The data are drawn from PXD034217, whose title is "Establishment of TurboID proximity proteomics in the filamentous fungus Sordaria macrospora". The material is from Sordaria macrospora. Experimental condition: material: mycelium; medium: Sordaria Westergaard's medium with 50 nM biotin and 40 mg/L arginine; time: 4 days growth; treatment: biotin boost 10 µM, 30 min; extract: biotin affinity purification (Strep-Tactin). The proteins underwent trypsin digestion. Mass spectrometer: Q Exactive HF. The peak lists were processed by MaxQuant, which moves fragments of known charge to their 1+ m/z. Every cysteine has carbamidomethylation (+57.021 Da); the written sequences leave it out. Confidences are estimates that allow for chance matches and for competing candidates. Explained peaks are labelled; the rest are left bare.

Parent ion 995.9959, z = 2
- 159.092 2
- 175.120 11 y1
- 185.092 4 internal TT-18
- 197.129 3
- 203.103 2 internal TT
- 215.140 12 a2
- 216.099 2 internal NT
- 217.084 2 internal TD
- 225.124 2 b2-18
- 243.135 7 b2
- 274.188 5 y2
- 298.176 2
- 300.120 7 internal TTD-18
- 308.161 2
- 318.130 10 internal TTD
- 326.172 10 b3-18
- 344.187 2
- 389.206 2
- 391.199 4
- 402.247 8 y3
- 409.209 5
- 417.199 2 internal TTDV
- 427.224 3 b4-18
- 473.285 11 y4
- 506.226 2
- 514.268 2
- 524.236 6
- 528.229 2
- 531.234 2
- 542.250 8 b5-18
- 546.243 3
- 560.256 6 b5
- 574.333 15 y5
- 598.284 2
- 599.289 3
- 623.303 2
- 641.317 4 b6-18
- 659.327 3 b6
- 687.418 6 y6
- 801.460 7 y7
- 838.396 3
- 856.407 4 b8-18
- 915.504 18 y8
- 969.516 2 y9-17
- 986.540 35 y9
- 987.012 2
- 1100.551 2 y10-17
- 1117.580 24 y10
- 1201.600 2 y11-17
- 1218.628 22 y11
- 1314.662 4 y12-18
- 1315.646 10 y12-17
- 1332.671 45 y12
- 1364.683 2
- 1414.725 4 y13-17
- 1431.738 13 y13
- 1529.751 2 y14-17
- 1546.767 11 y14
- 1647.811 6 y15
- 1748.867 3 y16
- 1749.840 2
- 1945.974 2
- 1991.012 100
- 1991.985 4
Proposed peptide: EITTDVNTMANNLTAQVR
How sure: 0.99
Matched intensity: 69%
Bonds covered: 16 of 17
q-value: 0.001
Protein's organism: Sordaria macrospora
Measured neutral mass: 1989.977 Da